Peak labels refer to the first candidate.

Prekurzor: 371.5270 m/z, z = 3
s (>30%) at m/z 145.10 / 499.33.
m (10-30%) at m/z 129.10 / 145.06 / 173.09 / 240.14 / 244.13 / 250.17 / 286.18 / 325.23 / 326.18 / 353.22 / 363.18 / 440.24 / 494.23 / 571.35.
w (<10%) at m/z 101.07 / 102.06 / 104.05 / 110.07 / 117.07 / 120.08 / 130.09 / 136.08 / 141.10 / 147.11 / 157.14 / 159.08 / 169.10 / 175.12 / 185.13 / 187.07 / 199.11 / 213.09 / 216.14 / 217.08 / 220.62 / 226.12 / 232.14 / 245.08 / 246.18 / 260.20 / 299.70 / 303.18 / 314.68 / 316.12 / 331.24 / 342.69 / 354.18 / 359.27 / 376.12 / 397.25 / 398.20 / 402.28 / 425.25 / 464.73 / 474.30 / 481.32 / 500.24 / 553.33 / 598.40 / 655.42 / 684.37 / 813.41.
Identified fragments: 175.12 is y1 +R, 303.18 is y2 +Q, 440.24 is y3 +H, 220.62 is y3++, 553.33 is y4 +I, 684.37 is y5 +M, 342.69 is y5++, 813.41 is y6 +E, 464.73 is y7++ +D, 500.24 is y8++ +A, 185.13 is b2 +LA, 398.20 is y6-H2O++, 157.14 is a2, 101.07 is immonium Q, 102.06 is immonium E, 104.05 is immonium M, 110.07 is immonium H
Candidate: LADEMIHQR
Reliability: strong, 90%
Next best: none found
PTMs: none
Mass error: +13.2 ppm
Bonds covered: 8 of 8
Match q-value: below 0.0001
Residues whose order the peaks leave open: none
Likely also present: SGVPAAIK (2+), giving 145.06 is b2, 147.11 is y1, 244.13 is b3, 260.20 is y2, 331.24 is y3, 402.28 is y4, 499.33 is y5, 598.40 is y6, 655.42 is y7

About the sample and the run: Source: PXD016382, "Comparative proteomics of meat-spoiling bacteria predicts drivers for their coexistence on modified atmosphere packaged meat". Conditions of this sample: material: bacterial cells; medium: meat simulation medium; time: exponential growth phase. Peptides were generated by digestion with trypsin. Recorded with HCD fragmentation (instrument: Q Exactive HF-X).